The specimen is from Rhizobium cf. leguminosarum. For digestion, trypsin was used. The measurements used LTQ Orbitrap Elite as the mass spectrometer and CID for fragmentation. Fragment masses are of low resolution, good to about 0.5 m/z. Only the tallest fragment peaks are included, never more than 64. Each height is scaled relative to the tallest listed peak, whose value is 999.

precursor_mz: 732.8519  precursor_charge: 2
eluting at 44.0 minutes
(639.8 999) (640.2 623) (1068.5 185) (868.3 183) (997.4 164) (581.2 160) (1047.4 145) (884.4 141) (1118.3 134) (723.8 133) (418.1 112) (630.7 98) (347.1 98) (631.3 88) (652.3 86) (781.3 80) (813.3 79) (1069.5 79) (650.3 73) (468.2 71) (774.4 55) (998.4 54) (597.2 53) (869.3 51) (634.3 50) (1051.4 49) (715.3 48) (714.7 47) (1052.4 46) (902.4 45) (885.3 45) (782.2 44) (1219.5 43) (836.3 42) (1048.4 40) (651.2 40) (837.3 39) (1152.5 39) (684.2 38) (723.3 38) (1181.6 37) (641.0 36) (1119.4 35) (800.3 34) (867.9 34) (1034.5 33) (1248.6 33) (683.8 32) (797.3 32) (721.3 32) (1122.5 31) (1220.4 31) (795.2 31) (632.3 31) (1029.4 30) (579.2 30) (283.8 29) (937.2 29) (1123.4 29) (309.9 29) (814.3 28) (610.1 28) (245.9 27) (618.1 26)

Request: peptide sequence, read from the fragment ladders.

Precursor neutral mass is 1463.689 Da (m/z 732.8519, charge state 2+).

The y series goes from the C-terminus, and its starting value is water plus a proton (19.018):
y? 347.1: +328.1 = a gap that this step does not resolve
y? 418.1: +71.0 = A
y? 581.2: +163.1 = Y
y? 652.3: +71.1 = A
y? 781.3: +129.0 = E
y? 868.3: +87.0 = S
y? 997.4: +129.1 = E
y? 1068.5: +71.1 = A
y? 1181.6: +113.1 = L/I
Last y ion to whole peptide (MH+): 283.1 = a gap that could be P + W

In the b series, reading runs from the N-terminus and begins at a proton (1.007):
b? 468.2: +467.2 = a gap that this step does not resolve
b? 597.2: +129.0 = E
b? 684.2: +87.0 = S
b? 813.3: +129.1 = E
b? 884.4: +71.1 = A
b? 1047.4: +163.0 = Y
b? 1118.3: +70.9 = A
b? 1219.5: +101.2 = T
From the last b ion to the whole peptide (MH+ - H2O): 227.2 = a gap that could be A + R, or K/Q + V, or L/I + N

The steps fix [gap 283.1]LAESEAYAT[gap 227.2], where a mass stands for residues that they leave open. Leu and Ile weigh the same, so both are written L.

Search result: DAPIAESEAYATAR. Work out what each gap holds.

DAP accounts for the 283.1 gap (calc. 283.117).
AR accounts for the 227.2 gap (calc. 227.138).
The peptide's calculated mass is 1463.689 Da.

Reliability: 99%
Peak labels: {"y3": 347.1, "y4": 418.1, "b5": 468.2, "b6-H2O": 579.2, "y5": 581.2, "b6": 597.2, "y12-H2O²⁺": 630.7, "y6-H2O": 634.3, "y12²⁺": 639.8, "y6": 652.3, "b7": 684.2, "precursor-H2O²⁺": 723.8, "y7": 781.3, "y7 iso1": 782.2, "b8-H2O": 795.2, "b8": 813.3, "b8 iso1": 814.3, "y8": 868.3, "y8 iso1": 869.3, "b9": 884.4, "b9 iso1": 885.3, "y9": 997.4, "y9 iso1": 998.4, "b10-H2O": 1029.4, "b10": 1047.4, "b10 iso1": 1048.4, "y10-NH3": 1051.4, "y10": 1068.5, "y10 iso1": 1069.5, "b11": 1118.3, "b11 iso1": 1119.4, "y11": 1181.6, "b12": 1219.5, "b12 iso1": 1220.4}